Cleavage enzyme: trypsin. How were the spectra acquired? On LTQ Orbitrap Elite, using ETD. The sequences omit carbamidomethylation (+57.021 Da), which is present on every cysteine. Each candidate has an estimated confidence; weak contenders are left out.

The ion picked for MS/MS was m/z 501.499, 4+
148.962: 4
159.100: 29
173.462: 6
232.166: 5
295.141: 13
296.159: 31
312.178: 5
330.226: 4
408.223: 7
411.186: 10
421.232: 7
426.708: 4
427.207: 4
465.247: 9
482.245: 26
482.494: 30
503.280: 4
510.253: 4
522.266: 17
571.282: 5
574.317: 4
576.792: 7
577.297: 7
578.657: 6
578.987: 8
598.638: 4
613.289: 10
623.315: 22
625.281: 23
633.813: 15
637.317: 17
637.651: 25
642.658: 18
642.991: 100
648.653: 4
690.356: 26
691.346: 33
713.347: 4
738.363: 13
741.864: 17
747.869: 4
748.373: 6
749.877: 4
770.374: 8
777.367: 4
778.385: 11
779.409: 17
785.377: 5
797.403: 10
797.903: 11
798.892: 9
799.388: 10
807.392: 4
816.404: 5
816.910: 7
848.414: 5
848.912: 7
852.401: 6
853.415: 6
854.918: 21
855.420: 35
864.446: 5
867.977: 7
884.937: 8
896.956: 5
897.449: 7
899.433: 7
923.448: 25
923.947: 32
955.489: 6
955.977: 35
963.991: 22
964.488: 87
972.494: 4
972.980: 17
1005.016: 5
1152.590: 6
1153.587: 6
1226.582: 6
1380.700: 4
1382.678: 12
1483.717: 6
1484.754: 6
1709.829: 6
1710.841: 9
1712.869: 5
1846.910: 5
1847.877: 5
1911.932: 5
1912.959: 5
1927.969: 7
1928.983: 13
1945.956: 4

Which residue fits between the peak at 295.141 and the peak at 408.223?
Spacing 113.082 -> leucine or isoleucine (L/I), residue mass 113.084.

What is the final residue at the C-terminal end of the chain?
Arginine, R.

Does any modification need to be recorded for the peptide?
No reportable modification.

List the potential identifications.
* YNLGGTREPFNIDVDHR, 99%

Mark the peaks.
y2 at 312.178; y3 at 427.207; z1 at 159.100; z2 at 296.159; z3 at 411.186; z4 at 510.253; z5 at 625.281; z6 at 738.363; z7 at 852.401; z7(2+) at 426.708; z10(2+) at 613.289; z11(2+) at 691.346; z12(2+) at 741.864; z13(2+) at 770.374; z14(2+) at 798.892; z15(2+) at 855.420; c2 at 295.141; c3 at 408.223; c4 at 465.247; c5 at 522.266; c6 at 623.315; c7 at 779.409; c10(2+) at 576.792; c11(2+) at 633.813; c12(2+) at 690.356; c13(2+) at 747.869; c14(2+) at 797.403; c15(2+) at 854.918; c16(2+) at 923.448; z7+H at 853.415; z10+H at 1226.582; z11+H at 1382.678; z12+H at 1483.717; c10(2+) iso1 at 577.297; c13(2+) iso1 at 748.373; c14(2+) iso1 at 797.903; z14(2+) iso1 at 799.388; c16(2+) iso1 at 923.947

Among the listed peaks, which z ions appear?
z1, z2, z3, z4, z5, z6, z7, z10, z11, z12, z13, z14 and z15.

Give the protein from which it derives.
Contactin-associated protein-like 2 (Cntnap2, Q9CPW0), residues 1090 to 1106.

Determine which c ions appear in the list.
c2, c3, c4, c5, c6, c7, c10, c11, c12, c13, c14, c15 and c16.